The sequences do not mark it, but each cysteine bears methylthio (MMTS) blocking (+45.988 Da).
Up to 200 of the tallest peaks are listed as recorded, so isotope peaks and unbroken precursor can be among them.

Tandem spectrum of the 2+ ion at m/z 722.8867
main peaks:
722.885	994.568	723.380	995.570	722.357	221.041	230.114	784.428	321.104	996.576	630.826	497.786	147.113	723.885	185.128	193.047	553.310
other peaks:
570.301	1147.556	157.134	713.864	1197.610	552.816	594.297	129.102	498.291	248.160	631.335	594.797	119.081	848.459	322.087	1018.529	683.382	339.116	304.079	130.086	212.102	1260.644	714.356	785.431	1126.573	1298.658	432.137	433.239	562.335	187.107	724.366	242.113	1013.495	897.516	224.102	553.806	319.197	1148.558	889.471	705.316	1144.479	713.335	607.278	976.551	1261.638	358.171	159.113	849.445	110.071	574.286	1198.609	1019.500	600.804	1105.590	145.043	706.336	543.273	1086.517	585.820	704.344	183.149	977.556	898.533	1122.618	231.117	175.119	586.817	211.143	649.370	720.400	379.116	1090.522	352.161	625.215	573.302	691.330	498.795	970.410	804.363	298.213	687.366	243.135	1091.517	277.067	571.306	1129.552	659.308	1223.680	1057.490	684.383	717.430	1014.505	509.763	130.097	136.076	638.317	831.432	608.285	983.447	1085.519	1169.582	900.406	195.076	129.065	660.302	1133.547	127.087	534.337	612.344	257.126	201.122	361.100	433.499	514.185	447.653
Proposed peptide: AIIEEGDREIATK [0.99]
Modified residues: none
Precursor mass error: +1.3 ppm
Cleavages seen: 10 of 12
Protein: DnaJ heat shock protein family (Hsp40) member C13 (Dnajc13, A0A8I6AFJ7)
Organism: Rattus norvegicus
Residues the ladder does not order: G6-D7, R8-E9
Annotation: y_1+ (147.113) | y_2+ (248.160) | y_3+ (319.197) | y_6+ (717.430) | y_8+ (889.471) | y_9++ (509.763) | y_10+ (1147.556) | y_10++ (574.286) | y_11+ (1260.644) | y_11++ (630.826) | y_12++ (687.366) | b_2+ (185.128) | b_3+ (298.213) | b_9+ (1013.495) | b_10+ (1126.573) | b_11+ (1197.610) | b_12+ (1298.658) | y_1-H2O+ (129.102) | y_1-NH3+ (130.086) | y_10-H2O+ (1129.552) | a_2+ (157.134) | parent++ (722.885) | parent++ isotope (723.380) | parent++ 2nd isotope (723.885) | b_9+ isotope (1014.505) | y_10+ isotope (1148.558) | b_11+ isotope (1198.609) | y_11+ isotope (1261.638)

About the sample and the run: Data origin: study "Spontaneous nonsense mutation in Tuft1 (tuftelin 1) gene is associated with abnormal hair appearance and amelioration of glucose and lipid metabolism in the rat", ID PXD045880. The origin of the sample is Rattus norvegicus. Sample conditions: strain: BXH6 recombinant inbred; material: liver; genotype: wild type. The sample was digested using trypsin. The peptide ions were fragmented by HCD; the mass spectrometer was Orbitrap Exploris 480.